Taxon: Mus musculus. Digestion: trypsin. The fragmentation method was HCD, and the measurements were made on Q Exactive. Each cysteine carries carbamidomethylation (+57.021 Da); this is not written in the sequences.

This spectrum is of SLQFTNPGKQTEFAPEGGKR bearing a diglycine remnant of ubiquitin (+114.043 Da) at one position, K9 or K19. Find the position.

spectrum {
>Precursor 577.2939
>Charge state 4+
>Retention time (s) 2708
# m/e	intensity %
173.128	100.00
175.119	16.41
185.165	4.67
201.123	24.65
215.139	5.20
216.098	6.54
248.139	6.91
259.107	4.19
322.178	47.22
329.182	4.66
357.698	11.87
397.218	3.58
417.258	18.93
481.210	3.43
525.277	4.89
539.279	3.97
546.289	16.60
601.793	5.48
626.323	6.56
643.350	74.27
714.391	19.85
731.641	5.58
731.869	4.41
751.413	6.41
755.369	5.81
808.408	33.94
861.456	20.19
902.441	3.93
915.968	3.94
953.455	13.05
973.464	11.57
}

Ion(s) y6^2 at 322.178, y6 at 643.350 and y8 at 861.456: match for K9, no match for K19. It is on K9, making the peptide SLQFTNPGK(gg)QTEFAPEGGKR.

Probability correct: 99%
Fragment matches: 173.13 (a2); 175.12 (y1); 201.12 (b2); 216.10 (internal TN); 322.18 (y6^2); 329.18 (b3); 357.70 (y7^2); 397.22 (internal PGK(gg)); 417.26 (y4); 525.28 (internal PGK(gg)Q); 539.28 (y14^3); 546.29 (y5); 601.79 (y11-NH3^2); 626.32 (y6-NH3); 643.35 (y6); 714.39 (y7); 755.37 (internal PGK(gg)QTE); 808.41 (y14^2); 861.46 (y8); 915.97 (y16^2); 973.46 (y9-NH3)